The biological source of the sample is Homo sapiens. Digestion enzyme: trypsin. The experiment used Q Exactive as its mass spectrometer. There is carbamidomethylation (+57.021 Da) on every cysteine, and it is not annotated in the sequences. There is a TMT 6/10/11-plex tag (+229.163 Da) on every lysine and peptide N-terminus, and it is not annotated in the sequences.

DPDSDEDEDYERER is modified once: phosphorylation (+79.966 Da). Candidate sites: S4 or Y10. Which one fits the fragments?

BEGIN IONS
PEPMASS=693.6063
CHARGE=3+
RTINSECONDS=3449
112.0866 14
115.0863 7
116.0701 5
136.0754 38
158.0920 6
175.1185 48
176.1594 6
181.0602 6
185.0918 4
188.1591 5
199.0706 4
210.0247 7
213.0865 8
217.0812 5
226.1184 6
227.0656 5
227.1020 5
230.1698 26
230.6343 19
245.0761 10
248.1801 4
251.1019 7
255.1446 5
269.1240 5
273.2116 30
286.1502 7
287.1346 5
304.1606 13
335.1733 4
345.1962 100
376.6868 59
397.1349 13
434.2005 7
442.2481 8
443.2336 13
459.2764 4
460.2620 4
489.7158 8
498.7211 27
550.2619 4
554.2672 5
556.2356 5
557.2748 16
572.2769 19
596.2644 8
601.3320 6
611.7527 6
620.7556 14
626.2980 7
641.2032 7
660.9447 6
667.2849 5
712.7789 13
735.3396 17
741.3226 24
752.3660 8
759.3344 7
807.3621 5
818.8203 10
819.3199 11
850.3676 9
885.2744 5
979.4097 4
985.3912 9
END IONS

The evidence from y5^2 at 376.6868, y7^2 at 498.7211 and y9^2 at 620.7556 fits S4 and not Y10. The site turns out to be S4: DPDS(+79.97)DEDEDYERER.

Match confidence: firm, 99%
Identified fragments: 175.1185 (y1); 304.1606 (y2); 460.2620 (y3); 230.6343 (y3^2); 752.3660 (y5); 376.6868 (y5^2); 434.2005 (y6^2); 498.7211 (y7^2); 556.2356 (y8^2); 620.7556 (y9^2); 345.1962 (b1); 442.2481 (b2); 557.2748 (b3); 158.0920 (y1-NH3); 286.1502 (y2-H2O); 287.1346 (y2-NH3); 443.2336 (y3-NH3); 572.2769 (y4-NH3); 735.3396 (y5-NH3); 850.3676 (y6-NH3); 979.4097 (y7-NH3); 489.7158 (y7-H2O^2); 611.7527 (y9-H2O^2); 712.7789 (y11-H3PO4^2); 818.8203 (y13-H3PO4^2); 626.2980 (b4-H3PO4); 741.3226 (b5-H3PO4); 985.3912 (b7-H3PO4); 660.9447 (prec-H3PO4^3); 185.0918 (PD-CO internal); 213.0865 (PD internal); 217.0812 (DE-CO internal); 227.0656 (DE-H2O internal); 245.0761 (DE internal); 112.0866 (imm(R-NH3)); 136.0754 (imm(Y)); 230.1698 (tag ion); 819.3199 (y13-H3PO4^2 isotope)